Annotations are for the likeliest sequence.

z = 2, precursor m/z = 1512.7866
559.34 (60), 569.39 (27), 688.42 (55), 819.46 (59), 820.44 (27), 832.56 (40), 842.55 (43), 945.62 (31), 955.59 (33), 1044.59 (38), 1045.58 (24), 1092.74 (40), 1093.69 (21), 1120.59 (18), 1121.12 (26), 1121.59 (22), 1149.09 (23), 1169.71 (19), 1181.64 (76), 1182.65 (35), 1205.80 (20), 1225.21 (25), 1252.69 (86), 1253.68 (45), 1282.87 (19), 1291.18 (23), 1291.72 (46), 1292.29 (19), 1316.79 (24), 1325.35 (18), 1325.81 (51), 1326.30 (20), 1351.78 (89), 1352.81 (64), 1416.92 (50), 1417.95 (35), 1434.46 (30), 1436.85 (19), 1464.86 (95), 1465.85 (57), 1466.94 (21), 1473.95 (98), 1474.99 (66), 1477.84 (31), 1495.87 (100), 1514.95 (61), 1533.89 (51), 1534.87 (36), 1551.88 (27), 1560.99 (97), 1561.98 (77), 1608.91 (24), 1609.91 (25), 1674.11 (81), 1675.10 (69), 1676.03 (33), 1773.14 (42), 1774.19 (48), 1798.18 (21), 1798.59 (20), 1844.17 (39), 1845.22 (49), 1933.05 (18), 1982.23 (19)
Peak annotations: 1473.95 y11, 1560.99 y12, 1464.86 b11, 1351.78 b10, 1252.69 b9, 1674.11 y13, 1561.98 y12 M+1, 1181.64 b8, 1675.10 y13 M+1, 1474.99 y11 M+1, 1352.81 b10 M+1, 559.34 b3, 819.46 b5, 1465.85 b11 M+1, 688.42 b4, 1533.89 b12-H2O, 1416.92 y10, 1845.22 y15 M+1, 1774.19 y14 M+1, 1253.68 b9 M+1, 1773.14 y14, 1092.74 y7, 832.56 y5, 1844.17 y15, 1044.59 b7, 1534.87 b12-H2O M+1, 1417.95 y10 M+1, 1182.65 b8 M+1, 945.62 y6, 820.44 b5 M+1, 1551.88 b12, 1609.91 b13 M+1, 1608.91 b13, 1045.58 b7 M+1, 1291.18 y21 2+, 1093.69 y7 M+1, 1205.80 y8, 1436.85 a11, 1325.35 b22 2+, 1933.05 b16
Candidate peptides:
1. (+229.16)-VDDEMPQHAVLSGPNLFINNLN(+0.98)K(+229.16) (about even, 40%)
2. (+229.16)-VDDEMPQHAVLSGPNLFINN(+0.98)LNK(+229.16) (less likely, 30%)
3. (+229.16)-VDDEMPQHAVLSGPNLFIN(+0.98)NLNK(+229.16) (less likely, 20%)
Localization is not certain.
Precursor neutral mass: 3023.559 Da

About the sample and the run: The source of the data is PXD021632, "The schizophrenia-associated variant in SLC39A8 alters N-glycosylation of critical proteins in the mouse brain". Sample conditions: organism: Mus musculus; material: cerebral cortex; time: adult; extract: N-glycopeptides (HILIC and multi-lectin enrichment, PNGase F deglycosylated); fraction: 11. Enzyme: trypsin. Instrument: Orbitrap Fusion Lumos, CID. Fragments were measured at unit resolution, so match them within 0.5 m/z.